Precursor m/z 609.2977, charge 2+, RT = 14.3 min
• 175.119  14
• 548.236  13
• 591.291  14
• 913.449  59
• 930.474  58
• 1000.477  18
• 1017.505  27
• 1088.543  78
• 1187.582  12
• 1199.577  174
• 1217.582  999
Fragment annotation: y1 175.119, y8-NH3 913.449, y8 930.474, y9-NH3 1000.477, y9 1017.505, y10 1088.543, parent 1217.582
Shortlist: {"EASPGSETQRR": "90%"}
Elemental formula: C47H80N18O20
Precursor mass error: +1.0 ppm
Matched intensity: 85%
Cleavages seen: 4 of 10
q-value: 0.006
Protein: RNA-binding protein 10 (RBM10, P98175)
Precursor neutral mass: 1216.581 Da
Residues the ladder does not order: P4-R10

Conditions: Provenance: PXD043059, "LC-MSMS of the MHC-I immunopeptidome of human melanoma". Taxon: Homo sapiens. The sample: extract: MHC class I immunoprecipitated peptides. Digestion protocol: none (no protease). The instrument in this experiment was orbitrap.